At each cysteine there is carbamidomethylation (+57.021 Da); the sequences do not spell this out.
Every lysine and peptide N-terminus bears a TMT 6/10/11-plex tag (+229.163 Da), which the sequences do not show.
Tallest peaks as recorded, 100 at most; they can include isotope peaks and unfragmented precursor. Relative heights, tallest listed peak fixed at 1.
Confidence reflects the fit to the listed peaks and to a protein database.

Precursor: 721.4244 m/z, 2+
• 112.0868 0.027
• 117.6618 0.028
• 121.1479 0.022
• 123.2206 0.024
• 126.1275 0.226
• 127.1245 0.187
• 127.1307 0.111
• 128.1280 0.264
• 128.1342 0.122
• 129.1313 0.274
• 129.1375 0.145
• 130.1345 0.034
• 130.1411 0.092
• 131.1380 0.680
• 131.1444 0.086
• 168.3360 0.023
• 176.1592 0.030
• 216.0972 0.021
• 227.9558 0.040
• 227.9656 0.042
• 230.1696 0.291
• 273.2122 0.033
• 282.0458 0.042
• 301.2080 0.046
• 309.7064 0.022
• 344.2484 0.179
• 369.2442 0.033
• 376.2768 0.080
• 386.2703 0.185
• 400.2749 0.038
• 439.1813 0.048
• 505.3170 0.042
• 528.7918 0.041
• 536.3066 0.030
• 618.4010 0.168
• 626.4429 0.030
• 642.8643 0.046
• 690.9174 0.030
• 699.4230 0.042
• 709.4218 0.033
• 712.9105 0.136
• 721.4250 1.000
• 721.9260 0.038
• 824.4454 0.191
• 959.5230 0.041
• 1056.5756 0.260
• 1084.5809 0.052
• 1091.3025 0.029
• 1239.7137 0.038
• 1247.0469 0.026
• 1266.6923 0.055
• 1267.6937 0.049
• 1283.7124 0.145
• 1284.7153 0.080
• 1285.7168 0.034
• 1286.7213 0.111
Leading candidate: RPPEDLEK
Match confidence: very high, 99%
Modified residues: only the fixed ones
Molecular formula: C58[13C]8H110N14[15N]2O19
Theoretical neutral mass: 1440.8342 Da
Error: +0.0 ppm
Cleavages seen: 6 of 7
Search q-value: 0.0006
Protein match: Protein hu-li tai shao (hts, Q02645)
Protein positions: 329-336
Protein's organism: Drosophila melanogaster
Identified fragments: imm. R-NH3 = 112.0868, reporter ion = 126.1275, reporter ion = 127.1245, reporter ion = 127.1307, reporter ion = 128.1280, reporter ion = 128.1342, reporter ion = 129.1313, reporter ion = 129.1375, reporter ion = 130.1345, reporter ion = 130.1411, reporter ion = 131.1380, reporter ion = 131.1444, whole tag = 230.1696, y1 = 376.2768, b1 = 386.2703, PPED internal = 439.1813, y2 = 505.3170, y7++ = 528.7918, y3 = 618.4010, b4 = 709.4218, parent-NH3++ = 712.9105, parent++ = 721.4250, parent++ M+1 = 721.9260, b5 = 824.4454, y6 = 959.5230, y7 = 1056.5756

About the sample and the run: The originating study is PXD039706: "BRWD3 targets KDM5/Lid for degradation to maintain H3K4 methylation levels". Sample origin: Drosophila melanogaster. Sample details: material: embryos; time: 18-24 h after egg laying; extract: anti-HA immunoprecipitation; mixed conditions: BRWD3-HA IP and Oregon-R control IP, 3 replicates each. Proteins were digested with trypsin. Note that the data were acquired on Orbitrap Fusion with HCD fragmentation.